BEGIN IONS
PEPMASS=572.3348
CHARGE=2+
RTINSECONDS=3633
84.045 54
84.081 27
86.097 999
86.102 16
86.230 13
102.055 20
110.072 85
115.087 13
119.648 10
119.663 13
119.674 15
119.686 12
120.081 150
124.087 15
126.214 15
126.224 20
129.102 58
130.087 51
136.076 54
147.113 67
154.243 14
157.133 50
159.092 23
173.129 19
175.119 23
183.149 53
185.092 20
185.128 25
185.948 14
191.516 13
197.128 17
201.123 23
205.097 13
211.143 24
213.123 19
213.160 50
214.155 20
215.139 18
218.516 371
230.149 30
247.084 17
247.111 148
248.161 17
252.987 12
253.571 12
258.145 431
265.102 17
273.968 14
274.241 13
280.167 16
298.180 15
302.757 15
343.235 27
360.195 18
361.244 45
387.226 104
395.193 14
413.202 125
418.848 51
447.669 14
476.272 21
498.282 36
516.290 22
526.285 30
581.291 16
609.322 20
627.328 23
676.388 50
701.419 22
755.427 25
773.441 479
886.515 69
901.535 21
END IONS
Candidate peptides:
  SGIIPSIDLTK - 99%
Modifications: none
Monoisotopic mass: 1142.6547 Da
Explained intensity: 61%
Backbone bonds with an ion: 7 of 10
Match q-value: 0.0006
Protein match: Curly Su (cysu, Q9VEJ9)
Neutral mass: 1142.655 Da
Residues the ladder does not order: S1-I3, S6-I7
Fragment assignments: 84.081 is immonium K-NH3, 86.097 is immonium L/I, 129.102 is y1-H2O, 130.087 is y1-NH3, 147.113 is y1, 173.129 is int(SI-CO), 183.149 is int(IP-CO), 185.092 is int(PS), 197.128 is int(LT-H2O), 201.123 is int(SI), 211.143 is int(IP), 215.139 is int(LT), 230.149 is a3, 248.161 is y2, 258.145 is b3, 343.235 is y3-H2O, 361.244 is y3, 387.226 is y7^2+, 413.202 is int(PSID), 476.272 is y4, 526.285 is int(PSIDL), 676.388 is y6, 755.427 is y7-H2O, 773.441 is y7

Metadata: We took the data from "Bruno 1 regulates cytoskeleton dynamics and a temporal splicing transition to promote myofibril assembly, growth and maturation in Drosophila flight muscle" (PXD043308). Origin (species): Drosophila melanogaster. Conditions of this sample: material: flight muscle. The proteins underwent trypsin digestion. Fragmentation: HCD; instrument: Q Exactive HF.